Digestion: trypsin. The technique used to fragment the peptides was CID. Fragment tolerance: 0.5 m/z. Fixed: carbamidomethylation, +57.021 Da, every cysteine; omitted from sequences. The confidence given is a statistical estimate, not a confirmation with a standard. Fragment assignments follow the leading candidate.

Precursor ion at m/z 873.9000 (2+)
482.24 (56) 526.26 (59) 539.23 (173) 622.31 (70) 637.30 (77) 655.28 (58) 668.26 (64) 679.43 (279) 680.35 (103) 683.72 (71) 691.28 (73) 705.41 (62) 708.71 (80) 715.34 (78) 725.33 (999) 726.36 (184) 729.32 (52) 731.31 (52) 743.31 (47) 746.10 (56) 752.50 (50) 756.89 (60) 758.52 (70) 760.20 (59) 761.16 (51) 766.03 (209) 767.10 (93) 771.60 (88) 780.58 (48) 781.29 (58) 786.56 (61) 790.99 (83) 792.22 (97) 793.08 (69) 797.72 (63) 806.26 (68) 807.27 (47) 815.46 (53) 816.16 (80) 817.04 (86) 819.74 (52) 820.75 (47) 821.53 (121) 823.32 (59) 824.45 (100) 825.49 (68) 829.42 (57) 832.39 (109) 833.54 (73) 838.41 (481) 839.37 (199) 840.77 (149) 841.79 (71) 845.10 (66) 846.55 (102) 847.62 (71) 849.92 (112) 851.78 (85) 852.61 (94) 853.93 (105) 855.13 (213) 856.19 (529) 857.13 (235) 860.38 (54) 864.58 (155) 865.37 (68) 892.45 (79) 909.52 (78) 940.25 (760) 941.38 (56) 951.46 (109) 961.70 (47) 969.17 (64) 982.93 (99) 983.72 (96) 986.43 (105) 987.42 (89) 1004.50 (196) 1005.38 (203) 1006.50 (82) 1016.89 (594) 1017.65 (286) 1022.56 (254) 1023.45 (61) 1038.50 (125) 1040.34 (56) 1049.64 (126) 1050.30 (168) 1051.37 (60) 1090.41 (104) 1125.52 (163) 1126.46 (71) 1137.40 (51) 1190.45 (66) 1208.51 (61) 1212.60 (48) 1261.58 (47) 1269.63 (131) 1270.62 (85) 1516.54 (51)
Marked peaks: 725.33 (y7), 838.41 (y8), 1022.56 (b10), 766.03 (y15^2+), 1005.38 (b10-17), 839.37 (y8 isotope), 1004.50 (b10-18), 726.36 (y7 isotope), 539.23 (y5), 1125.52 (y11), 1269.63 (y13), 1038.50 (y10), 951.46 (y9), 1270.62 (y13 isotope), 1006.50 (b10-17 isotope), 892.45 (b9-17), 909.52 (b9), 691.28 (b7-18), 1126.46 (y11 isotope), 622.31 (b6), 1190.45 (b12-18), 668.26 (y6), 1208.51 (b12), 1023.45 (b10 isotope), 482.24 (y4), 1212.60 (y12)
Sequence: TDNFGSSSLIGEGSYGR (near certain)
Modified residues: none; Monoisotopic mass: 1745.7857 Da; Mass error: -0.1 ppm; Intensity explained: 35%; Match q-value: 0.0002; Residues the ladder does not order: T1-D2, N3-F4, S14-R17